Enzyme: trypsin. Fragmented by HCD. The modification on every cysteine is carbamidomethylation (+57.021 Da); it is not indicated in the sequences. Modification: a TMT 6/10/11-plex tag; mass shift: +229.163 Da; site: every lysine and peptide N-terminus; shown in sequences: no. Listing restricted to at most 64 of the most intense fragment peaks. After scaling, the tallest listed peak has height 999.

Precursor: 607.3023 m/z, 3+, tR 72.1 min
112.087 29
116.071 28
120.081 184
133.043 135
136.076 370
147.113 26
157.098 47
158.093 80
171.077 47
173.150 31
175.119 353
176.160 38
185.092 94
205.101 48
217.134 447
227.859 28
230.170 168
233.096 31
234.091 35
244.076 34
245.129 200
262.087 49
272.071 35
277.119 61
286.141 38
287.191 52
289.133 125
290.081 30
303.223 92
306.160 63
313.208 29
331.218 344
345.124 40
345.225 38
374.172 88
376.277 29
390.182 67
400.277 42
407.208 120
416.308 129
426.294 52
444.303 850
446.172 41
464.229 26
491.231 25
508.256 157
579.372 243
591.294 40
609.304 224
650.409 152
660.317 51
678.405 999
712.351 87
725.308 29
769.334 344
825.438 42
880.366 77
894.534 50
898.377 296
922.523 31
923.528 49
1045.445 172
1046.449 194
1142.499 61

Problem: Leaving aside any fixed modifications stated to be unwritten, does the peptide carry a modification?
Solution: Negative.

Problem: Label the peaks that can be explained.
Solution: 678.405 b4, 444.303 b2, 217.134 internal-PF-CO, 136.076 Y immonium, 175.119 y1, 769.334 y6, 331.218 b1, 898.377 y7, 579.372 a3, 609.304 y5, 245.129 internal-PF, 1046.449 y8 iso1, 120.081 F immonium, 1045.445 y8, 230.170 cleaved tag, 508.256 y4, 650.409 a4, 133.043 C(cam) immonium, 416.308 a2, 289.133 y2-NH3, 407.208 y3, 303.223 a1, 374.172 internal-PFE, 158.093 y1-NH3, 880.366 y7-H2O, 390.182 y3-NH3, 306.160 y2, 277.119 internal-FE, 1142.499 y9, 426.294 b2-H2O, 894.534 a6, 262.087 internal-CT, 205.101 internal-TM-CO, 591.294 y5-H2O, 234.091 internal-CT-CO, 272.071 internal-EC-H2O, 244.076 internal-CT-H2O, 233.096 internal-TM, 922.523 b6, 290.081 internal-EC, 112.087 R-NH3 immonium, 491.231 y4-NH3

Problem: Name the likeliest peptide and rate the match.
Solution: TLYAPFECTTTMR
Reliability: 99%

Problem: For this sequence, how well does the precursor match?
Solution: The calculated m/z is 607.3022, so the error is +0.2 ppm.

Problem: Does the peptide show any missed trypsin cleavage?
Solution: The peptide contains none.

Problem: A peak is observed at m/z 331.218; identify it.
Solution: The signal at m/z 331.218 is annotated b1: the first residue (T), charge 1+.